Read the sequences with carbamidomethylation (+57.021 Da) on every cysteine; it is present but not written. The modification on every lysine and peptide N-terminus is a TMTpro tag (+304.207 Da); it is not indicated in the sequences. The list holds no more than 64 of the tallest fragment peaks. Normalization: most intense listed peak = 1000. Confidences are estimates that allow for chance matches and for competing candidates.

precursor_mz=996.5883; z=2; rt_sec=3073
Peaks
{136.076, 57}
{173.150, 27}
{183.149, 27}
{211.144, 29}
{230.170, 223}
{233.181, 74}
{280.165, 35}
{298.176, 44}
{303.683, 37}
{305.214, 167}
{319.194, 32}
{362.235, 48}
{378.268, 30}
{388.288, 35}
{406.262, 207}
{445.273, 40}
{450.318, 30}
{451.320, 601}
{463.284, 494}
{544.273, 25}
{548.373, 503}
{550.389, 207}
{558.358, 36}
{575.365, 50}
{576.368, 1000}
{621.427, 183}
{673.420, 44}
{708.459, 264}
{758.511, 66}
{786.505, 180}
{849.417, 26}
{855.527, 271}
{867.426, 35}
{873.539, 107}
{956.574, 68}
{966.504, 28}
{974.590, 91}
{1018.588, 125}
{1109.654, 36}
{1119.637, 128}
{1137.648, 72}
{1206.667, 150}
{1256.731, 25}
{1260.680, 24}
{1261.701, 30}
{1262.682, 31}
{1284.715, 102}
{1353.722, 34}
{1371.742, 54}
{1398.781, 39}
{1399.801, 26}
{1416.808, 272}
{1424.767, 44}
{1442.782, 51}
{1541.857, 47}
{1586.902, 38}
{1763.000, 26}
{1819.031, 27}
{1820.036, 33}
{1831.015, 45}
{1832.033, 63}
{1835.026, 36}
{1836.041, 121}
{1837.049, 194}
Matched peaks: y1 451.320, y2 550.389, y3 621.427, y4 708.459, y5 855.527, y6 1018.588, y7 1119.637, y8 1206.667, y10 1416.808, y12 1586.902, b1 406.262, b2 463.284, b3 576.368, b4 673.420, b5 786.505, b6 873.539, b7 974.590, b8 1137.648, b9 1284.715, b10 1371.742, b11 1442.782, b12 1541.857, b2-H2O 445.273, b3-H2O 558.358, b7-H2O 956.574, b11-H2O 1424.767, a1 378.268, a3 548.373, a5 758.511, a8 1109.654, int(LP-CO) 183.149, int(LP) 211.144, int(PLS-H2O) 280.165, int(PLS) 298.176, immonium Y 136.076, tag ion 305.214
Peptide call: TGLPLSTYFSAVK - 99%
Modifications: only the fixed ones
Calculated monoisotopic mass: 1991.1589 Da
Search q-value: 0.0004
Neutral mass: 1991.162 Da
Order taken from the database: none

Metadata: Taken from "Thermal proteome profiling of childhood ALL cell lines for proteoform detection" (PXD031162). The sample originates from Homo sapiens. Cells heated 3 min at 8 temperatures (41–63 °C), freeze-thaw lysis, soluble fraction digested with Lys-C/trypsin, TMTpro 16-plex labeled (two cell lines per set), HiRIEF fractionation (pI 3-10), nanoLC C18 on Q Exactive HF, DDA top5 HCD. Sample details: material: cells; health: childhood B cell precursor acute lymphoblastic leukemia; extract: soluble protein after heat treatment; fraction: 56. Digestion protease: trypsin. Measured on Q Exactive HF (HCD).